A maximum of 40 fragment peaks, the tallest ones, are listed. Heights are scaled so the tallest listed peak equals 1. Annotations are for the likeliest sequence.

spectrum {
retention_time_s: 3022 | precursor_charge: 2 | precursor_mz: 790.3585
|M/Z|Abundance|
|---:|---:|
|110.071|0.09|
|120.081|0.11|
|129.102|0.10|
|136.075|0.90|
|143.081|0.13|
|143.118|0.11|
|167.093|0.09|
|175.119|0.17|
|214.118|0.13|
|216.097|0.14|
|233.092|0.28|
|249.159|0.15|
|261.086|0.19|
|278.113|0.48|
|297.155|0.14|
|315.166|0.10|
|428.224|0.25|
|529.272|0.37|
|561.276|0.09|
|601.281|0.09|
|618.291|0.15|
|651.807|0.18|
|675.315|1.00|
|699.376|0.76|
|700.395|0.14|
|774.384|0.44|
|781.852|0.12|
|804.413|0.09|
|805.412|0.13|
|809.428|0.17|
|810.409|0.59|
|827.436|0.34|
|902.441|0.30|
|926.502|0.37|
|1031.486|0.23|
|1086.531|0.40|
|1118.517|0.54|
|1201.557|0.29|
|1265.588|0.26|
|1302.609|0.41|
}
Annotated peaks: {"imm Y": 136.075, "y6": 699.376, "y7-NH3": 810.409, "b2": 278.113, "y11": 1302.609, "y9": 1086.531, "y4": 529.272, "y8": 926.502, "y7": 827.436, "y10": 1201.557, "y3": 428.224, "b2-NH3": 261.086, "y11²⁺": 651.807, "y7-H2O": 809.428, "int NT": 216.097, "precursor-NH3²⁺": 781.852, "y1-H2O": 129.102, "imm H": 110.071, "y10²⁺": 601.281}
Peptide call: YNTDC[Carbamidomethyl]VQGLTH[Carbamidomethyl]SK (confidence 75%) / none of these (confidence 25%)

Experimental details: organism=Mus musculus. The sample: genotype: wild type. Protease: trypsin. MS instrument: Q Exactive Plus | fragmentation: HCD.